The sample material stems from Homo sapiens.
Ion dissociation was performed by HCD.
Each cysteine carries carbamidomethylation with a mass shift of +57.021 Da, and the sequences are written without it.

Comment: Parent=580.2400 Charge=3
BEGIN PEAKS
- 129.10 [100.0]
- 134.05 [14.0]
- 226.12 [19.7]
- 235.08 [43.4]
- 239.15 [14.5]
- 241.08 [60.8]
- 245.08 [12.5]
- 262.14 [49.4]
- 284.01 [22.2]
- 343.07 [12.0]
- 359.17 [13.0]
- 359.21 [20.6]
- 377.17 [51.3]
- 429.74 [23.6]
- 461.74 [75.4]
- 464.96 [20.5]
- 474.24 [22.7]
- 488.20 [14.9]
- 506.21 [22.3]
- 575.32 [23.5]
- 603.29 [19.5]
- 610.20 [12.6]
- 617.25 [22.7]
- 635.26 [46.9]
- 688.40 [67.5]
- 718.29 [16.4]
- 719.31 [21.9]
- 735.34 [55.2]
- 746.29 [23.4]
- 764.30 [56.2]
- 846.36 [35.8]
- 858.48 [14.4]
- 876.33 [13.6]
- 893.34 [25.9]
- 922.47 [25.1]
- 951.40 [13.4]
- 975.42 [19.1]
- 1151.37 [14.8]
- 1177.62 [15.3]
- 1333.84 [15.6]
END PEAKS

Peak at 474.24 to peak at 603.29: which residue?
The gap equals 129.05 and corresponds to glutamate (E), which has a residue mass of 129.04.

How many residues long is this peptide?
It has 14 residues.

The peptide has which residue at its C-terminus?
D, that is, aspartate.

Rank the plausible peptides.
KMVDEDQEEEEDKD (99%)

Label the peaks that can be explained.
[(134.05, "y1"), (262.14, "y2"), (359.21, "b3"), (377.17, "y3"), (474.24, "b4"), (488.20, "b8²⁺"), (506.21, "y4"), (603.29, "b5"), (617.25, "b10²⁺"), (635.26, "y5"), (746.29, "y6-H2O"), (764.30, "y6"), (846.36, "b7"), (876.33, "y7-NH3"), (893.34, "y7"), (975.42, "b8")]